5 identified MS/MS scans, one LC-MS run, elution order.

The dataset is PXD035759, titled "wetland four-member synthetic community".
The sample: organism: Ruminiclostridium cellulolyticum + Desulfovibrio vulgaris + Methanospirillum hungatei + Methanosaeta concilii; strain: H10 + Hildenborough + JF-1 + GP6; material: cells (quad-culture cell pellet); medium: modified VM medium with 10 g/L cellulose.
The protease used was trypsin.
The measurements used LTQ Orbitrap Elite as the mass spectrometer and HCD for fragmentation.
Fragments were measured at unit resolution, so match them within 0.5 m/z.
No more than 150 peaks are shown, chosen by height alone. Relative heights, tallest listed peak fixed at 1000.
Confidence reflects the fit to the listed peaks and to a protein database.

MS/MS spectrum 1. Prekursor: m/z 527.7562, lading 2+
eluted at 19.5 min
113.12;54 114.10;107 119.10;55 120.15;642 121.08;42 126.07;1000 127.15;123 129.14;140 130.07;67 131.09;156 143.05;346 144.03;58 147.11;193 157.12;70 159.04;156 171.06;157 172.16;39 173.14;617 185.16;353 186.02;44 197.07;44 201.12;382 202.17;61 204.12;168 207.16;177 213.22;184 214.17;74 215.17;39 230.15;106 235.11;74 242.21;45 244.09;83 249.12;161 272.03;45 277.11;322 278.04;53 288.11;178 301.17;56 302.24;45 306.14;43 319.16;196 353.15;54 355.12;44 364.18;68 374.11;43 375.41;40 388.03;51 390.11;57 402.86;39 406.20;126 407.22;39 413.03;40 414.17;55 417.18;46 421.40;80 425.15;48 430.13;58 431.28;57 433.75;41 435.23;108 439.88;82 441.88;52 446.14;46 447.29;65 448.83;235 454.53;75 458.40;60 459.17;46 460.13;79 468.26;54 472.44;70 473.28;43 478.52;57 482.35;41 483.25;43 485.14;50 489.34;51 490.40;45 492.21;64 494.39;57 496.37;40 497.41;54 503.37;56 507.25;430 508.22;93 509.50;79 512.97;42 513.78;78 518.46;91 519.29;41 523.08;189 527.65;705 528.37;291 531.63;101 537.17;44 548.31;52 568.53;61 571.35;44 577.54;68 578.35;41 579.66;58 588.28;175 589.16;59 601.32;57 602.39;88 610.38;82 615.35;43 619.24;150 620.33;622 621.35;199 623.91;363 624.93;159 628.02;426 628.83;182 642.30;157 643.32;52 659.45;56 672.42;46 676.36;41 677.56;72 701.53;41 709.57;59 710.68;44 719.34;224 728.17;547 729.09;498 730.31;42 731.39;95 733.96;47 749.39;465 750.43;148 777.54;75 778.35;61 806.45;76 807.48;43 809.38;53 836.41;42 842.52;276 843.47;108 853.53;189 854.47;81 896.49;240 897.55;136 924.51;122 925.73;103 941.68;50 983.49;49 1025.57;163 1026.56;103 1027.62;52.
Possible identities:
* ASFEITSDGK (confidence 0.99)
Matched intensity: 26% | Protein match: Glucanase (Ccel_0732, B8I7V4) | Residues: 59-68
Fragment ions:
120.15  imm(F)
129.14  y1-H2O
131.09  a2
147.11  y1
159.04  b2
204.12  y2
288.11  b3-H2O
301.17  y3-H2O
306.14  b3
319.16  y3
406.20  y4
417.18  b4-H2O
435.23  b4
448.83  y8²⁺
507.25  y5
508.22  y5 M+1
548.31  b5
620.33  y6
621.35  y6 M+1
731.39  y7-H2O
749.39  y7
750.43  y7 M+1
896.49  y8
897.55  y8 M+1
983.49  y9

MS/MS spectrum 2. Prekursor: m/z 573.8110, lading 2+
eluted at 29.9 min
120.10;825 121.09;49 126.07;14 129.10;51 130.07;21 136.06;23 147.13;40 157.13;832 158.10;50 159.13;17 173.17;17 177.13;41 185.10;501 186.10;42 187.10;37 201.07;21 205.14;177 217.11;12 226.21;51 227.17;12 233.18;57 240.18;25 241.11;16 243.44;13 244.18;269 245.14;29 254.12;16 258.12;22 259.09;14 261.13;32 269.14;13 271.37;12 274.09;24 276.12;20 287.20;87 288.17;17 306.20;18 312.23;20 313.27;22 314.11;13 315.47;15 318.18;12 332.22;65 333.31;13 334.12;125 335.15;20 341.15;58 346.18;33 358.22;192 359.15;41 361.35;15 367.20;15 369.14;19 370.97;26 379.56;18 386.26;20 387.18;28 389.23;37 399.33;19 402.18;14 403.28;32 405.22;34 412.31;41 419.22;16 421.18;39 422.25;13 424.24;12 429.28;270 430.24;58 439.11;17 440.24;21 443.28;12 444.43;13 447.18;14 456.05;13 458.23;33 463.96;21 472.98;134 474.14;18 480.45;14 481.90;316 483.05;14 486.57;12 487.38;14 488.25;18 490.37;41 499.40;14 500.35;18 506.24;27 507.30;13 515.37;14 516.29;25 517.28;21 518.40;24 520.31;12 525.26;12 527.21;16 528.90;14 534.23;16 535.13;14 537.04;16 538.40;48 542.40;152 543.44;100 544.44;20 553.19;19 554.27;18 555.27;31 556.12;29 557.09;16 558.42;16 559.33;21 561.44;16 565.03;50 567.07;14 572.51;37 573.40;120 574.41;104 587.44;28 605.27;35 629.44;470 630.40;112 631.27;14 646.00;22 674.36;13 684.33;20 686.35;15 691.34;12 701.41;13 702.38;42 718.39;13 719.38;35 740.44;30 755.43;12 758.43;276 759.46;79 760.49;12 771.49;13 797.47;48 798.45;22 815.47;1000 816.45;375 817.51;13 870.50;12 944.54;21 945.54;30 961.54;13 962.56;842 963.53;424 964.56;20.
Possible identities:
* ALFGESIANPK (confidence 0.99)
Matched intensity: 71% | Protein match: O-acetylhomoserine/O-acetylserine sulfhydrylase (Ccel_1962, B8I3G7) | Residues: 148-158
Fragment ions:
120.10  imm(F)
129.10  y1-H2O
147.13  y1
157.13  a2
185.10  b2
226.21  y2-H2O
244.18  y2
332.22  b3
358.22  y3
359.15  y3 M+1
389.23  b4
412.31  y4-NH3
429.28  y4
430.24  y4 M+1
472.98  y9-H2O²⁺
481.90  y9²⁺
518.40  b5
542.40  y5
605.27  b6
629.44  y6
630.40  y6 M+1
740.44  y7-H2O
758.43  y7
759.46  y7 M+1
797.47  y8-H2O
815.47  y8
816.45  y8 M+1
944.54  y9-H2O
945.54  y9-NH3
962.56  y9
963.53  y9 M+1

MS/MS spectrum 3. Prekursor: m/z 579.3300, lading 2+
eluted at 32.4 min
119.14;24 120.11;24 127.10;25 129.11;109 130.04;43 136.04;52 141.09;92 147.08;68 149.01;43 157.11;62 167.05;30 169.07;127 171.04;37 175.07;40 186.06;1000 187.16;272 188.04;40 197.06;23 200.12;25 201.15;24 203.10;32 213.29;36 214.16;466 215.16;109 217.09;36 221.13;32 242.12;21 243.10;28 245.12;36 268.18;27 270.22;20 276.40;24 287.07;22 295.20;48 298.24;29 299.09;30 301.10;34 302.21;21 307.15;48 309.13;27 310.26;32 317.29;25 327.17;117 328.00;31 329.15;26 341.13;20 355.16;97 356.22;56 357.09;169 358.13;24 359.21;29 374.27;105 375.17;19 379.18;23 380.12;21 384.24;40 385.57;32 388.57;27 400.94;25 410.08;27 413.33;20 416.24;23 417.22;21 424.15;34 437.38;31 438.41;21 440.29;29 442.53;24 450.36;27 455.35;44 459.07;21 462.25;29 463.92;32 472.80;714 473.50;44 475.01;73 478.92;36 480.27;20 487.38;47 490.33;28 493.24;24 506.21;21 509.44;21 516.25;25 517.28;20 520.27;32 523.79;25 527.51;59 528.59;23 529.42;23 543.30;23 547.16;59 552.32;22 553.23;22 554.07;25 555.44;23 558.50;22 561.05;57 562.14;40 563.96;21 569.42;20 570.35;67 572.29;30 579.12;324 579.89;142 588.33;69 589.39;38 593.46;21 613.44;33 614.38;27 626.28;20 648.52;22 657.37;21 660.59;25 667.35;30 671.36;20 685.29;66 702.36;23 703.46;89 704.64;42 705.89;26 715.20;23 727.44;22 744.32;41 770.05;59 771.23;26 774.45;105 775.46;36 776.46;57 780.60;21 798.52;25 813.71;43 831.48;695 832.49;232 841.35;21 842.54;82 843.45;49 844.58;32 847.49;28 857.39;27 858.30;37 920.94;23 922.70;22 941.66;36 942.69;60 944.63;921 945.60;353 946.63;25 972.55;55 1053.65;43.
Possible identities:
* NVLGADTIGGLK (confidence 0.99)
Matched intensity: 51% | Protein match: ABC transporter related (Ccel_2608, B8I6U4) | Residues: 238-249
Fragment ions:
129.11  y1-H2O
147.08  y1
186.06  a2
214.16  b2
310.26  b3-NH3
317.29  y3
327.17  b3
374.27  y4
375.17  y4 M+1
384.24  b4
455.35  b5
472.80  y10²⁺
487.38  y5
552.32  b6-H2O
671.36  b7
703.46  y7
704.64  y7 M+1
774.45  y8
775.46  y8 M+1
831.48  y9
832.49  y9 M+1
944.63  y10
945.60  y10 M+1

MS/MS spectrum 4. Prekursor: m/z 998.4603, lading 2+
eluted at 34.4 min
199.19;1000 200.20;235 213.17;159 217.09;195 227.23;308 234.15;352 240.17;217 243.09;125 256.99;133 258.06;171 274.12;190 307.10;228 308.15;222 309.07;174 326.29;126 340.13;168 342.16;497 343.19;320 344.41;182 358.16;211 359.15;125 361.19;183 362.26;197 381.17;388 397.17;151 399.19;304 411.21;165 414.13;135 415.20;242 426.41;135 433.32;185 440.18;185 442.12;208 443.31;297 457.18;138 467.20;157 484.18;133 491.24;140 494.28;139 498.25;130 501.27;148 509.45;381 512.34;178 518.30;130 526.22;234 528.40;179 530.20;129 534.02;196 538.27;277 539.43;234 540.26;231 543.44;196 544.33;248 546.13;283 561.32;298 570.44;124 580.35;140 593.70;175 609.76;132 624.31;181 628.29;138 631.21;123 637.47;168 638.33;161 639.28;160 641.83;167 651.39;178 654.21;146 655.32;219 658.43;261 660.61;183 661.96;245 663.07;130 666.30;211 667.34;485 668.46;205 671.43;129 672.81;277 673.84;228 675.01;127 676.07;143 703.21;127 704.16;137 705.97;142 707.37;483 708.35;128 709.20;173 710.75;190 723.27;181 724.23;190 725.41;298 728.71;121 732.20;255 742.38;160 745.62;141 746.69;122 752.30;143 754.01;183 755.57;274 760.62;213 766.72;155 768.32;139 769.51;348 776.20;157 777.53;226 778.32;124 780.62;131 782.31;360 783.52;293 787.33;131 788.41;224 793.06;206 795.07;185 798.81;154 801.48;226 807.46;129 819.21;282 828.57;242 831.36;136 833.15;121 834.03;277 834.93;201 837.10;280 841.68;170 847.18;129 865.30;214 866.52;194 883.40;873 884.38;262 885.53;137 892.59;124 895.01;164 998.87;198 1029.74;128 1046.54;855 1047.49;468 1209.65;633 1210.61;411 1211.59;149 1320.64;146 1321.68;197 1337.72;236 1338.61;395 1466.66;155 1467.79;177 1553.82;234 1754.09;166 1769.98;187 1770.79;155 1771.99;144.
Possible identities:
* LIDTSEQYYTDSAQFSK (confidence 0.99)
Matched intensity: 30% | Protein match: Methyl-accepting chemotaxis sensory transducer (Ccel_0496, B8I6I6) | Residues: 321-337
Fragment ions:
199.19  a2
217.09  y2-NH3
227.23  b2
234.15  y2
342.16  b3
381.17  y3
443.31  b4
491.24  y4-H2O
509.45  y4
512.34  b5-H2O
530.20  b5
580.35  y5
667.34  y6
668.46  y6 M+1
777.53  y13²⁺
782.31  y7
787.33  b7
883.40  y8
884.38  y8 M+1
1046.54  y9
1047.49  y9 M+1
1209.65  y10
1210.61  y10 M+1
1337.72  y11
1466.66  y12
1467.79  y12 M+1
1553.82  y13

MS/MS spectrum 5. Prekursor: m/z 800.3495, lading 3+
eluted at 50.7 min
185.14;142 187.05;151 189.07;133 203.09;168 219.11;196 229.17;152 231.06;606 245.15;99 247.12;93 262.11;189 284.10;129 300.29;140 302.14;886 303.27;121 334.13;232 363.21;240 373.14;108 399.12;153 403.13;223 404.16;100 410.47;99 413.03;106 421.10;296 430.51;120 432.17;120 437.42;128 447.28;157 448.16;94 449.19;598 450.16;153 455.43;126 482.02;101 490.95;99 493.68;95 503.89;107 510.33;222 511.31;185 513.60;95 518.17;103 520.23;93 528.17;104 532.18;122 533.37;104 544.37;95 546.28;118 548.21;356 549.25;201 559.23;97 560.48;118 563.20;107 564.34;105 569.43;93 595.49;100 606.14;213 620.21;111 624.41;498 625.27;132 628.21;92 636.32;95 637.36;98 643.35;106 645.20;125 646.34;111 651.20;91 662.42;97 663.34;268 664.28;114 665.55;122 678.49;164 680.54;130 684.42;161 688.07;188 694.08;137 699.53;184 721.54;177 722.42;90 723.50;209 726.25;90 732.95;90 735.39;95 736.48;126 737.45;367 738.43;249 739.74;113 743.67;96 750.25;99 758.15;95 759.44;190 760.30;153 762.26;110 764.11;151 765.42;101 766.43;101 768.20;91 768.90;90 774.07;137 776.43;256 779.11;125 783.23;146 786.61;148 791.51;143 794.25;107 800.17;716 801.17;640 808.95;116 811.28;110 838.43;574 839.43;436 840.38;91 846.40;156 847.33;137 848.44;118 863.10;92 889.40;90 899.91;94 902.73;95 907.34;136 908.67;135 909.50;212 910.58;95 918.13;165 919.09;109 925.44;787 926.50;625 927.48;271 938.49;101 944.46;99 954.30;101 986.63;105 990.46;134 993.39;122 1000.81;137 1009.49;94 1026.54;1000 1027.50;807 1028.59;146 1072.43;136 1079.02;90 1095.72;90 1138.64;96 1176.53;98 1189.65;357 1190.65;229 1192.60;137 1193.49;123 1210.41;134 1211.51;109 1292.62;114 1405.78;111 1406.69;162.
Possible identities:
* DDAFVNNAM(ox)DTYTSTLNFTDK (confidence 0.99)
Matched intensity: 34% | Protein match: SLH domain-containing protein (Ccel_3398, B8I1Q1) | Residues: 626-646
Fragment ions:
203.09  a2
231.06  b2
245.15  y2-NH3
262.11  y2
284.10  b3-H2O
302.14  b3
363.21  y3
449.19  b4
450.16  b4 M+1
510.33  y4
548.21  b5
595.49  y10²⁺
624.41  y5
625.27  y5 M+1
737.45  y6
776.43  b7
838.43  y7
925.44  y8
1009.49  y9-NH3
1026.54  y9
1027.50  y9 M+1
1189.65  y10
1190.65  y10 M+1
1210.41  b11
1211.51  b11 M+1